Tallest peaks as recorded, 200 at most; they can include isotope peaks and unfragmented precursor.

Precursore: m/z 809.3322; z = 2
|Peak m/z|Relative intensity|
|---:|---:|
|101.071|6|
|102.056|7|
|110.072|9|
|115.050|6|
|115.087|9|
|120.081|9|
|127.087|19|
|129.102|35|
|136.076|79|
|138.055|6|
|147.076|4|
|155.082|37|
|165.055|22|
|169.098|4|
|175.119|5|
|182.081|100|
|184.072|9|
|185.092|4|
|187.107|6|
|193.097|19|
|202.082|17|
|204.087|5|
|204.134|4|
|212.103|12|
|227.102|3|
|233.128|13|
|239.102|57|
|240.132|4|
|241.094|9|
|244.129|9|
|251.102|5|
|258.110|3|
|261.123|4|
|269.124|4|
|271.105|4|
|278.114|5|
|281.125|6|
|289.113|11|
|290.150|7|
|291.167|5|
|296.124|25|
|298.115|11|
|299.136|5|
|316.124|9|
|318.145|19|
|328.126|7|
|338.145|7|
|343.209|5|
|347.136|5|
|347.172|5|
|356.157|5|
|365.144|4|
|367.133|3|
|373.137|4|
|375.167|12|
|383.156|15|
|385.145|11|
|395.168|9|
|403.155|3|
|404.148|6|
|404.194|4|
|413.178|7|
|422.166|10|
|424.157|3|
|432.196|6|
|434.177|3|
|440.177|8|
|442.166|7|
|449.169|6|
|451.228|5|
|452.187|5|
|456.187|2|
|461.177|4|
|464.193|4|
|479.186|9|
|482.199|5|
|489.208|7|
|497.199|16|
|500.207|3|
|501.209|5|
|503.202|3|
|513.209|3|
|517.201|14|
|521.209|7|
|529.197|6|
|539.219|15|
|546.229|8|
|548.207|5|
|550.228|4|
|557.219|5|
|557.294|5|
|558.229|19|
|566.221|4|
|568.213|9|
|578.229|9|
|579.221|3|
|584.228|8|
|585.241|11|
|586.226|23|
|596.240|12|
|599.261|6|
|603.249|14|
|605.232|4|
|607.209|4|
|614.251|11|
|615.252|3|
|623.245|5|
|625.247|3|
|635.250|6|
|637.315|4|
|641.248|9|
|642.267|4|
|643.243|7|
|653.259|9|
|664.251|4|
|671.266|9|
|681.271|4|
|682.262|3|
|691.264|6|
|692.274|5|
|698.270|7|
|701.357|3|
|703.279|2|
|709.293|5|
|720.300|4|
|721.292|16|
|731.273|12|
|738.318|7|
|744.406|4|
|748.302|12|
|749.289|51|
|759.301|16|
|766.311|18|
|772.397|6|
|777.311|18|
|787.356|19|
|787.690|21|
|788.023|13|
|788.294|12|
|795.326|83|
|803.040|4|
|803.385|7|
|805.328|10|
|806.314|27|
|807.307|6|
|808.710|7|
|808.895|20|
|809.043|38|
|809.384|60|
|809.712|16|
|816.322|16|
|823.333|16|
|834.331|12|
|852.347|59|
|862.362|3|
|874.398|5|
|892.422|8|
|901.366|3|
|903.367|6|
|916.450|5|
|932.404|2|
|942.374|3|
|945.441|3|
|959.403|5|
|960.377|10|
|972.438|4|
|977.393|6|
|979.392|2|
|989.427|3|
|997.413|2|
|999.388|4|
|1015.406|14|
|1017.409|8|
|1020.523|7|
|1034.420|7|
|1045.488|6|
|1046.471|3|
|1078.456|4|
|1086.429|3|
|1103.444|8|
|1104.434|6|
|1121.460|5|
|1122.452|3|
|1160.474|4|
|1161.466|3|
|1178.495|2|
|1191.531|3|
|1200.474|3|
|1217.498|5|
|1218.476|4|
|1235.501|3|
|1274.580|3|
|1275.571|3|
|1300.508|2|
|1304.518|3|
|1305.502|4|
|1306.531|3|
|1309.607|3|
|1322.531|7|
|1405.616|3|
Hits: {"GPYGGGNYGPGGSGGSGGY": "very strong, 99%"}
Modifications: none
Chemical formula: C69H92N20O26
Theoretical neutral mass: 1616.6492 Da
Matched intensity: 53%
Protein: Heterogeneous nuclear ribonucleoproteins A2/B1 (Hnrnpa2b1, O88569)
Location: 329-347
Species: Mus musculus
Neutral mass: 1616.650 Da
Stretches of unproven order: G1-P2
Peak identities: int(GG) (115.050), a2 (127.087), Imm-Y (136.076), b2 (155.082), y1 (182.081), int(GGS-H2O) (184.072), int(GGS) (202.082), int(GPG) (212.103), int(PY-CO) (233.128), y2 (239.102), int(PY) (261.123), int(GPGG) (269.124), y3-H2O (278.114), int(SGGS) (289.113), a3 (290.150), y3 (296.124), int(PGGS) (299.136), b3 (318.145), a4 (347.172), int(PGGSG) (356.157), y4-H2O (365.144), b4 (375.167), y4 (383.156), a5 (404.194), int(PGGSGG) (413.178), y5-H2O (422.166), b5 (432.196), y5 (440.177), y6-H2O (479.186), b6 (489.208), y6 (497.199), int(PYGGGN) (546.229), y7-H2O (566.221), y7 (584.228), b7-H2O (585.241), b7-NH3 (586.226), b7 (603.249), y8-H2O (623.245), y8 (641.248), y9 (698.270), a8 (738.318), b8-H2O (748.302), b8-NH3 (749.289), b8 (766.311), y10-H2O (777.311), y10 (795.326), b9-H2O (805.328), b9-NH3 (806.314), b9 (823.333), y11-H2O (834.331), y11 (852.347), b10-NH3 (903.367), b11-H2O (959.403), b11-NH3 (960.377), b11 (977.393), y12-H2O (997.413), y12 (1015.406), b12-NH3 (1017.409), b12 (1034.420), b13-H2O (1103.444), b13-NH3 (1104.434), b13 (1121.460), b14-H2O (1160.474), b14 (1178.495), b15-H2O (1217.498), b15-NH3 (1218.476), b15 (1235.501), y16 (1300.508), b16-H2O (1304.518), b16-NH3 (1305.502), b16 (1322.531)

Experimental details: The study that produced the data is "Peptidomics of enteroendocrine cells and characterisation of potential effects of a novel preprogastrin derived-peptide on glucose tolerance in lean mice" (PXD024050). The sample derives from Mus musculus. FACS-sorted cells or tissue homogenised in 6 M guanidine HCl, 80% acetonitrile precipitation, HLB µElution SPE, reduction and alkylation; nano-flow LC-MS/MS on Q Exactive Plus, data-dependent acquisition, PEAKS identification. Digestion protocol: none (no protease).